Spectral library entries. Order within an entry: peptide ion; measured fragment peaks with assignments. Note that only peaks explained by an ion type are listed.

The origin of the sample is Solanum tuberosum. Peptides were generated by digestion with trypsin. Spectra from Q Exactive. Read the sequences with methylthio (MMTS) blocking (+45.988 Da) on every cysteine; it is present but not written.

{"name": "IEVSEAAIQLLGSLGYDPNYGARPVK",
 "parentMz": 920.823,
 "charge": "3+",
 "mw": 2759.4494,
 "productMz": [102.057,136.077,147.110,197.130,215.140,217.084,242.152,243.135,288.120,313.186,316.151,342.202,359.156,384.222,426.268,501.279,627.395,700.353,797.403,853.945,910.489,966.008,974.517,1001.553,1031.062,1066.581,1102.100,1116.578,1210.136,1259.671,1336.664,1593.804],
 "i": [9,7,7,6,62,9,15,100,17,11,5,10,14,6,7,8,8,5,7,5,5,4,5,60,5,4,4,7,6,4,12,9],
 "annotation": ["immonium E","immonium Y","y1","int PV","a2","int SE","int IQ","b2","int SEA","int AIQ","int EVS","b3","int SEAA","int AAIQ","int AIQL","y9 2+","y6","b7","y15 2+","y16 2+","y17 2+","y18-NH3 2+","y18 2+","y9","y19 2+","y20 2+","y21 2+","y10","y23 2+","y24 2+","y12","y15"]}
Confidence: 0.99

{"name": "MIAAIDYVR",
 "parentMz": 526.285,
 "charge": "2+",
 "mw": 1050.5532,
 "productMz": [104.054,136.077,158.090,175.120,217.134,245.133,256.166,257.158,279.098,300.156,420.220,437.251,552.279,665.361,736.399,807.435,920.517],
 "i": [26,13,2,17,100,18,4,3,3,3,4,24,10,10,16,71,6],
 "annotation": ["immonium M","immonium Y","y1-NH3","y1","a2","b2","int IAA","y2-NH3","int DY","int AID","y3-NH3","y3","y4","y5","y6","y7","y8"]}
Confidence: 0.99

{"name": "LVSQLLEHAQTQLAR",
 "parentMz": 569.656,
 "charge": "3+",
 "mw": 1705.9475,
 "productMz": [102.055,110.072,175.120,185.164,187.106,209.105,213.160,216.099,246.158,267.110,359.238,442.264,462.755,487.296,571.319,583.817,588.346,640.359,716.404,747.904,787.441,924.500,1053.543,1166.629,1279.712],
 "i": [5,19,16,100,4,4,24,49,6,4,4,4,9,5,26,4,11,7,16,14,34,30,24,12,5],
 "annotation": ["immonium E","immonium H","y1","a2","int VS","int HA","b2","int SQ","y2","int EH","y3","int SQLL","y8 2+","y4","y5-NH3","y10 2+","y5","y11 2+","y6","y13 2+","y7","y8","y9","y10","y11"]}
Confidence: 0.99

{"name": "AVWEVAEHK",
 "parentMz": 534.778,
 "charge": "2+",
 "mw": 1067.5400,
 "productMz": [102.056,110.073,129.101,143.119,159.093,284.172,288.137,316.130,338.146,357.191,395.204,413.215,437.214,441.212,466.242,484.252,486.231,583.320,694.351,712.362,880.424,898.443],
 "i": [5,32,25,98,100,37,9,22,7,5,8,8,6,10,3,21,5,36,11,32,5,37],
 "annotation": ["immonium E","immonium H","y1-H2O","a2","immonium W","y2","int WE-CO","int WE","int AEH","b3","y3-H2O","y3","int VAEH","y7-NH3 2+","y4-H2O","y4","b4","y5","y6-H2O","y6","y7-H2O","y7"]}
Confidence: 0.99